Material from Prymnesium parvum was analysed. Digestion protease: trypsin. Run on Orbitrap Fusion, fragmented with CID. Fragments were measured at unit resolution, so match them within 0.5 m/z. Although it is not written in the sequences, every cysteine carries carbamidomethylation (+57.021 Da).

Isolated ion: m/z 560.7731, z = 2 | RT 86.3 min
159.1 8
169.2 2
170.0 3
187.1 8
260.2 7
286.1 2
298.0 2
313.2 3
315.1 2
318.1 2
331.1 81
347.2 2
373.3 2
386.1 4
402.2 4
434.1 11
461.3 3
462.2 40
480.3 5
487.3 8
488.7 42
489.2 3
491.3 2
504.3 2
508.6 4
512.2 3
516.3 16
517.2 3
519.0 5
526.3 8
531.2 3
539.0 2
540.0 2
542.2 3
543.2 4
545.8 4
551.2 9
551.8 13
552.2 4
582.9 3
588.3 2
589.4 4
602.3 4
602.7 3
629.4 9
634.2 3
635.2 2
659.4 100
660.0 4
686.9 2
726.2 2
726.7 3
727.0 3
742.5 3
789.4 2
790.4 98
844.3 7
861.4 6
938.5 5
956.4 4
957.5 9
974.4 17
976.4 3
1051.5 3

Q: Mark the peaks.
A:
| m/z | ion |
|---|---|
| 260.2 | y2+ |
| 373.3 | y3+ |
| 487.3 | y4+ |
| 602.3 | y5+ |
| 659.4 | y6+ |
| 790.4 | y7+ |
| 488.7 | y8++ |
| 331.1 | b3+ |
| 462.2 | b4+ |
| 634.2 | b6+ |
| 861.4 | b8+ |
| 974.4 | b9+ |
| 313.2 | b3-H2O+ |
| 844.3 | b8-NH3+ |
| 956.4 | b9-H2O+ |
| 957.5 | b9-NH3+ |
| 434.1 | a4+ |
| 551.8 | precursor-H2O++ |
| 159.1 | Imm-W |

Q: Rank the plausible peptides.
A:
* SGWMGDNLLK (confident)

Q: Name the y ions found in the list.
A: y2, y3, y4, y5, y6, y7 and y8.